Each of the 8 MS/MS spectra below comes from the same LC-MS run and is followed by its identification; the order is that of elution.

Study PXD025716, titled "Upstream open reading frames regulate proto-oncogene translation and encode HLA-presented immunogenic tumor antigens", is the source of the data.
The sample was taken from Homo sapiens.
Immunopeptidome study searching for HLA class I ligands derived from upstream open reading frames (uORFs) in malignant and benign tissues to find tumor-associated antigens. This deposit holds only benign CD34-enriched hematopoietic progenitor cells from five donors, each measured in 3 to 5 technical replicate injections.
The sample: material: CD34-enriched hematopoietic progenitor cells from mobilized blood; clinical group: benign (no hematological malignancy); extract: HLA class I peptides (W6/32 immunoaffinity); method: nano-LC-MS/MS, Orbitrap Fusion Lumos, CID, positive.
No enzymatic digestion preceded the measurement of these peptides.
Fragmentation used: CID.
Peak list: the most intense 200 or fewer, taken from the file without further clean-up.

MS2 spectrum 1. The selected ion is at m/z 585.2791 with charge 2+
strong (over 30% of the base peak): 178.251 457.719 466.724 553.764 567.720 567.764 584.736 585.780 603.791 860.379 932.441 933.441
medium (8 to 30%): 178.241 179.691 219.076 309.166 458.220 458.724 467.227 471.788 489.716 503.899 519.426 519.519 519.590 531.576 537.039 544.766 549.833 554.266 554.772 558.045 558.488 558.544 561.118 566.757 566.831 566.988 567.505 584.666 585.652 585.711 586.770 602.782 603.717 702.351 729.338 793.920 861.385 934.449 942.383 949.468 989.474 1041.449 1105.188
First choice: KVDEEQMKY
Estimated confidence: 0.90
Backbone bonds with an ion: 4 of 8
Observed mass: 1168.544 Da
Peak identities: 729.338 [b6], 860.379 [b7], 861.385 [b7 isotope], 942.383 [y7], 1041.449 [y8]

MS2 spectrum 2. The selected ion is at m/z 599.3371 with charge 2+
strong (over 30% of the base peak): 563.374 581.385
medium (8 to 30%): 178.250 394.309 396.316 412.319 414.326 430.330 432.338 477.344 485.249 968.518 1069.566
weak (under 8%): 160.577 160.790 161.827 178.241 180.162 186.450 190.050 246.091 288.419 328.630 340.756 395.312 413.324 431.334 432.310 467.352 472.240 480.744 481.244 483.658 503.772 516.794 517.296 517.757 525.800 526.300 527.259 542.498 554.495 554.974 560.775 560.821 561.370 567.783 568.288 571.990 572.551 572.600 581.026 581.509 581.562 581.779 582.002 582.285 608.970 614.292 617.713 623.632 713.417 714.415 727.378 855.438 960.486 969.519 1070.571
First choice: KTLQLEYRF
Estimated confidence: 0.90
Backbone bonds with an ion: 7 of 8
Observed mass: 1196.660 Da
Peak identities: 485.249 [y3], 516.794 [b8 2+], 517.296 [b8 2+ isotope], 614.292 [y4], 713.417 [b6], 727.378 [y5], 855.438 [y6], 968.518 [y7], 969.519 [y7 isotope], 1069.566 [y8], 1070.571 [y8 isotope]

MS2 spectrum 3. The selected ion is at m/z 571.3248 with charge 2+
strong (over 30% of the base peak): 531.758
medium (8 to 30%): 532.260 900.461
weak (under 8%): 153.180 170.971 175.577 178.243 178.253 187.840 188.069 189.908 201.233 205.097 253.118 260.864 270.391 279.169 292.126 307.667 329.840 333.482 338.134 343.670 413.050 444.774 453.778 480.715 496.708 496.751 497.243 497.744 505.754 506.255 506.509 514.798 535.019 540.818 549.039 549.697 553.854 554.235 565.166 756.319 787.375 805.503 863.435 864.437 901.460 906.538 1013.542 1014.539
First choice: KILGKFYSW
Estimated confidence: 0.90
Backbone bonds with an ion: 5 of 8
Observed mass: 1140.635 Da
Peak identities: 205.097 [y1], 292.126 [y2], 787.375 [y6], 900.461 [y7], 901.460 [y7 isotope], 1013.542 [y8], 1014.539 [y8 isotope]

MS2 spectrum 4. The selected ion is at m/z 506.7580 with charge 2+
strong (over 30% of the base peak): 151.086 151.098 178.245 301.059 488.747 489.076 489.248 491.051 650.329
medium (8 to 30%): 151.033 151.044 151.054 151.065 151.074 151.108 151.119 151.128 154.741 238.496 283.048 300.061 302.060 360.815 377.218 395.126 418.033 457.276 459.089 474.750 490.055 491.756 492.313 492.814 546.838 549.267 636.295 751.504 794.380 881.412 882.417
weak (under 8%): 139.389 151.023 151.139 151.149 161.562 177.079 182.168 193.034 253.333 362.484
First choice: KTFSWGSSL
Estimated confidence: 0.90
Backbone bonds with an ion: 5 of 8
Observed mass: 1011.501 Da
Peak identities: 377.218 [b3], 549.267 [y5], 636.295 [y6], 650.329 [b5], 794.380 [b7], 881.412 [b8], 882.417 [b8 isotope]

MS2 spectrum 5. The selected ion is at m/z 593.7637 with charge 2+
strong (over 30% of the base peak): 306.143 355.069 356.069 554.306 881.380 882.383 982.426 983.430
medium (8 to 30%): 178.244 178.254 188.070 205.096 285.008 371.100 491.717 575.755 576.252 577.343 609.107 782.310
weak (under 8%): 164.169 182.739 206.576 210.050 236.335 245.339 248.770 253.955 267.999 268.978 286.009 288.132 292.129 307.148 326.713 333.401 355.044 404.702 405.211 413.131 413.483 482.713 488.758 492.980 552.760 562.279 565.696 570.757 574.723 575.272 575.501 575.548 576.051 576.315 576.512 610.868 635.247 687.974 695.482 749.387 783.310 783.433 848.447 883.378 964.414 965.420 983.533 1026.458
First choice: RSM(ox)EDFVTW
Estimated confidence: 0.99
Backbone bonds with an ion: 4 of 8
Observed mass: 1185.513 Da
Peak identities: 205.096 [y1], 288.132 [y2-H2O], 306.143 [y2], 307.148 [y2 isotope], 405.211 [y3], 482.713 [b8-H2O 2+], 491.717 [b8 2+], 635.247 [b5], 782.310 [b6], 783.310 [b6 isotope], 881.380 [b7], 882.383 [b7 isotope], 964.414 [b8-H2O], 965.420 [b8-H2O isotope], 982.426 [b8], 983.430 [b8 isotope]

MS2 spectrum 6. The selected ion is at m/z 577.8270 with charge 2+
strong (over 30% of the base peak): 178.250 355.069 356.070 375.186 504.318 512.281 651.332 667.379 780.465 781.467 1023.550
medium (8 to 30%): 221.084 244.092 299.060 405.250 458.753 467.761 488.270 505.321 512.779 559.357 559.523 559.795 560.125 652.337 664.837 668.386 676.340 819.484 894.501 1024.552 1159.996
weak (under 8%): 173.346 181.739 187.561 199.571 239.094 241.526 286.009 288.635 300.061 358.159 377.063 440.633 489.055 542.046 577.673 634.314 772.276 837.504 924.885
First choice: KLYVYINEL
Estimated confidence: 0.99
Backbone bonds with an ion: 6 of 8
Observed mass: 1153.639 Da
Peak identities: 244.092 [int(NE)], 358.159 [y3-NH3], 375.186 [y3], 405.250 [b3], 488.270 [y4], 504.318 [b4], 505.321 [b4 isotope], 512.281 [b8 2+], 512.779 [b8 2+ isotope], 634.314 [y5-NH3], 651.332 [y5], 652.337 [y5 isotope], 667.379 [b5], 668.386 [b5 isotope], 780.465 [b6], 781.467 [b6 isotope], 894.501 [b7], 1023.550 [b8], 1024.552 [b8 isotope]

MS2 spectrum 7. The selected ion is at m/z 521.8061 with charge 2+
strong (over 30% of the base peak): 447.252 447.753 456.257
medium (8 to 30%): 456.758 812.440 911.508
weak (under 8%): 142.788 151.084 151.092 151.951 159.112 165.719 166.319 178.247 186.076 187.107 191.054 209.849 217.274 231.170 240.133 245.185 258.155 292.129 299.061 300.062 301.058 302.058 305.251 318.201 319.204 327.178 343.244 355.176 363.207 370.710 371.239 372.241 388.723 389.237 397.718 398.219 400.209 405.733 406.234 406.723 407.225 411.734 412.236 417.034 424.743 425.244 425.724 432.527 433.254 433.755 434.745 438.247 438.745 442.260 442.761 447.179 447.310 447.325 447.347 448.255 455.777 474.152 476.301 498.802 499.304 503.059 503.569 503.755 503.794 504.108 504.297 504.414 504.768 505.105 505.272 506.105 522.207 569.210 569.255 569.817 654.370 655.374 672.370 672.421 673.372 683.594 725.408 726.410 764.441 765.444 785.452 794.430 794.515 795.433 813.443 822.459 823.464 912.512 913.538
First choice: RTLPWASVL
Estimated confidence: 0.99
Backbone bonds with an ion: 6 of 8
Observed mass: 1041.598 Da
Peak identities: 159.112 [int(SV-CO)], 187.107 [int(SV)], 231.170 [y2], 258.155 [b2], 318.201 [y3], 319.204 [y3 isotope], 343.244 [a3], 355.176 [int(PWA)], 363.207 [b6 2+], 371.239 [b3], 372.241 [b3 isotope], 389.237 [y4], 397.718 [b7-H2O 2+], 398.219 [b7-H2O 2+ isotope], 406.723 [b7 2+], 407.225 [b7 2+ isotope], 447.252 [b8-H2O 2+], 456.257 [b8 2+], 456.758 [b8 2+ isotope], 654.370 [b5], 655.374 [b5 isotope], 672.370 [y6], 673.372 [y6 isotope], 725.408 [b6], 726.410 [b6 isotope], 785.452 [y7], 794.430 [b7-H2O], 795.433 [b7-H2O isotope], 812.440 [b7], 813.443 [b7 isotope], 911.508 [b8], 912.512 [b8 isotope]

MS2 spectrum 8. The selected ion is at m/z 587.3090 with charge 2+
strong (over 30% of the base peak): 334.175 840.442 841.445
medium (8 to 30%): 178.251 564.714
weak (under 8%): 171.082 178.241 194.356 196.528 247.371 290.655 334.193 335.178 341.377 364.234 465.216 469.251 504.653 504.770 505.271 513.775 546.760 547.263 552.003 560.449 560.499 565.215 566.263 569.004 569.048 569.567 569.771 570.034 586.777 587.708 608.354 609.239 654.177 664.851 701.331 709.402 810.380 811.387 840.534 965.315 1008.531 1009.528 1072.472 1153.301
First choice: HILPFTMPAF
Estimated confidence: 0.99
Backbone bonds with an ion: 6 of 9
Observed mass: 1172.603 Da
Peak identities: 334.175 [y3], 335.178 [y3 isotope], 364.234 [b3], 465.216 [y4], 469.251 [b8 2+], 504.770 [b9 2+], 505.271 [b9 2+ isotope], 566.263 [y5], 608.354 [b5], 709.402 [b6], 810.380 [y7], 811.387 [y7 isotope], 840.442 [b7], 841.445 [b7 isotope], 1008.531 [b9], 1009.528 [b9 isotope]